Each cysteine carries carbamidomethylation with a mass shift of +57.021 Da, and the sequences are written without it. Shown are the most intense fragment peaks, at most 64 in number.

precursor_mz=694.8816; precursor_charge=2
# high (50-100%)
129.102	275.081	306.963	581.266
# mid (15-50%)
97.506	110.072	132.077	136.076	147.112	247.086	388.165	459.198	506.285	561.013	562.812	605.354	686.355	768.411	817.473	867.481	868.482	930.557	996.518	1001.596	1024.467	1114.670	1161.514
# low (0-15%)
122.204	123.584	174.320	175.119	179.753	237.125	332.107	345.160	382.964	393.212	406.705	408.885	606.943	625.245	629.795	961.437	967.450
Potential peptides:
1) NCLALADDKKLK, fairly confident
Calculated monoisotopic mass: 1387.7493 Da
Precursor error: -0.5 ppm
Bond coverage: 5 of 11
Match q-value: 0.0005
What each peak is: 147.112 [y1], 817.473 [y7], 930.557 [y8], 1001.596 [y9], 1114.670 [y10], 275.081 [b2], 388.165 [b3], 459.198 [b4], 129.102 [y1-H2O], 247.086 [a2], 686.355 [p-NH3 2+], 345.160 [int(CLA)]

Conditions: Organisms in this study: Homo sapiens and Mus musculus. The sample was digested using trypsin. The instrument was Q Exactive.